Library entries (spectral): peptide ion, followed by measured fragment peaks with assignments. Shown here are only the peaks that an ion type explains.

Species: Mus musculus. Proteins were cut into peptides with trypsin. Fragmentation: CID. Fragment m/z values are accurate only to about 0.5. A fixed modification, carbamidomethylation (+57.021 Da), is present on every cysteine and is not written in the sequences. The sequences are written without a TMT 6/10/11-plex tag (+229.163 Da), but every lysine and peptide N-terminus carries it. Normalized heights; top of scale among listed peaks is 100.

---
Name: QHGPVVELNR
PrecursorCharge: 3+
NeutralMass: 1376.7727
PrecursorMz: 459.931
peakList:
  - mz: 495.1
    abundance: 100.00
    ion: "b2"
  - mz: 374.9
    abundance: 89.51
    ion: "b5^2"
  - mz: 442.2
    abundance: 78.47
    ion: "y8^2"
  - mz: 276.9
    abundance: 64.63
    ion: "b3^2"
  - mz: 630.1
    abundance: 62.82
    ion: "y5"
  - mz: 531.1
    abundance: 57.95
    ion: "y4"
  - mz: 424.3
    abundance: 55.24
    ion: "b6^2"
  - mz: 552.2
    abundance: 53.79
    ion: "b3"
  - mz: 413.6
    abundance: 40.59
    ion: "y7^2"
  - mz: 631.0
    abundance: 31.21
    ion: "y5+i"
  - mz: 729.3
    abundance: 29.03
    ion: "y6"
  - mz: 496.1
    abundance: 27.17
    ion: "b2+i"
  - mz: 248.2
    abundance: 26.99
    ion: "b2^2"
  - mz: 402.1
    abundance: 25.87
    ion: "y3"
  - mz: 532.2
    abundance: 25.48
    ion: "y4+i"
  - mz: 325.2
    abundance: 23.52
    ion: "b4^2"
  - mz: 289.2
    abundance: 21.88
    ion: "y2"
  - mz: 488.7
    abundance: 16.73
    ion: "b7^2"
  - mz: 826.3
    abundance: 15.25
    ion: "y7"
Est. probability: 99%

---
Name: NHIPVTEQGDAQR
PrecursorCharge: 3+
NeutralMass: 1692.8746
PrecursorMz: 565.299
peakList:
  - mz: 550.9
    abundance: 100.00
    ion: "y10^2"
  - mz: 594.3
    abundance: 59.52
    ion: "b3"
  - mz: 559.4
    abundance: 23.19
    ion: "precursor-18^3"
  - mz: 481.3
    abundance: 22.69
    ion: "b2"
  - mz: 1100.6
    abundance: 18.95
    ion: "y10"
  - mz: 297.8
    abundance: 14.01
    ion: "b3^2"
  - mz: 904.4
    abundance: 11.50
    ion: "y8"
  - mz: 546.3
    abundance: 10.58
    ion: "y5"
  - mz: 395.8
    abundance: 10.10
    ion: "b5^2"
  - mz: 542.0
    abundance: 9.44
    ion: "y10-18^2"
  - mz: 510.8
    abundance: 8.62
    ion: "b7^2"
  - mz: 660.8
    abundance: 7.30
    ion: "b10^2"
  - mz: 674.3
    abundance: 7.30
    ion: "y6"
  - mz: 803.2
    abundance: 5.58
    ion: "y7"
  - mz: 595.2
    abundance: 5.45
    ion: "b3+i"
  - mz: 374.2
    abundance: 5.04
    ion: "y3"
  - mz: 607.3
    abundance: 4.20
    ion: "y11^2"
  - mz: 437.3
    abundance: 3.53
    ion: "b6-18^2"
  - mz: 446.3
    abundance: 3.44
    ion: "b6^2"
  - mz: 547.2
    abundance: 3.07
    ion: "y5+i"
  - mz: 603.3
    abundance: 3.04
    ion: "b9^2"
  - mz: 346.2
    abundance: 2.74
    ion: "b4^2"
  - mz: 482.4
    abundance: 2.48
    ion: "b2+i"
  - mz: 489.1
    abundance: 2.39
    ion: "y4"
  - mz: 452.7
    abundance: 2.22
    ion: "y8^2"
  - mz: 241.2
    abundance: 2.12
    ion: "b2^2"
  - mz: 790.3
    abundance: 2.02
    ion: "b5"
  - mz: 675.2
    abundance: 1.20
    ion: "y6+i"
Est. probability: 99%

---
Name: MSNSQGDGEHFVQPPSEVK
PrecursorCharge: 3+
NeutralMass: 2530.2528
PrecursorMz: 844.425
peakList:
  - mz: 823.9
    abundance: 100.00
    ion: "b13^2"
  - mz: 791.7
    abundance: 91.06
    ion: "y12^2"
  - mz: 885.3
    abundance: 56.64
    ion: "y6"
  - mz: 759.7
    abundance: 35.13
    ion: "b12^2"
  - mz: 710.3
    abundance: 26.46
    ion: "b11^2"
  - mz: 636.7
    abundance: 16.92
    ion: "b10^2"
  - mz: 886.4
    abundance: 15.55
    ion: "y6+i"
  - mz: 443.3
    abundance: 11.43
    ion: "y6^2"
  - mz: 1013.3
    abundance: 8.31
    ion: "y7"
  - mz: 996.2
    abundance: 7.41
    ion: "y7-17"
  - mz: 1112.3
    abundance: 6.77
    ion: "y8"
  - mz: 701.2
    abundance: 6.65
    ion: "b11-18^2"
  - mz: 788.2
    abundance: 6.23
    ion: "y5"
  - mz: 1135.2
    abundance: 4.79
    ion: "b9"
  - mz: 698.8
    abundance: 4.74
    ion: "y10^2"
  - mz: 1646.4
    abundance: 4.15
    ion: "b13"
  - mz: 376.2
    abundance: 3.61
    ion: "y1"
  - mz: 1113.4
    abundance: 3.27
    ion: "y8+i"
  - mz: 475.2
    abundance: 3.26
    ion: "y2"
  - mz: 1259.5
    abundance: 2.82
    ion: "y9"
  - mz: 1647.3
    abundance: 2.79
    ion: "b13+i"
  - mz: 1014.4
    abundance: 2.68
    ion: "y7+i"
  - mz: 872.2
    abundance: 2.63
    ion: "b14^2"
  - mz: 782.7
    abundance: 2.26
    ion: "y12-18^2"
  - mz: 691.2
    abundance: 2.26
    ion: "y4"
  - mz: 1078.4
    abundance: 2.17
    ion: "b18^2"
  - mz: 997.3
    abundance: 2.10
    ion: "y7-17+i"
  - mz: 789.2
    abundance: 1.23
    ion: "y5+i"
Est. probability: 99%

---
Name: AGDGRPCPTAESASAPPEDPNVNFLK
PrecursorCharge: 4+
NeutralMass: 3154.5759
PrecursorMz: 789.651
peakList:
  - mz: 829.5
    abundance: 100.00
    ion: "b15^2"
  - mz: 750.2
    abundance: 73.34
    ion: "y4 or b13^2"
  - mz: 489.2
    abundance: 20.18
    ion: "y2"
  - mz: 1048.6
    abundance: 19.84
    ion: "b19^2"
  - mz: 530.9
    abundance: 12.68
    ion: "y7^2"
  - mz: 927.6
    abundance: 10.14
    ion: "y24-18^3 or y24-17^3"
  - mz: 376.1
    abundance: 9.50
    ion: "y1"
  - mz: 991.1
    abundance: 6.52
    ion: "b18^2"
  - mz: 636.2
    abundance: 5.80
    ion: "y3"
  - mz: 490.2
    abundance: 3.48
    ion: "y2+i"
  - mz: 1060.3
    abundance: 2.90
    ion: "y7"
  - mz: 588.2
    abundance: 2.05
    ion: "y8^2"
  - mz: 637.1
    abundance: 2.04
    ion: "y3+i"
  - mz: 1061.3
    abundance: 1.66
    ion: "y7+i"
  - mz: 377.2
    abundance: 1.55
    ion: "y1+i"
Est. probability: 99%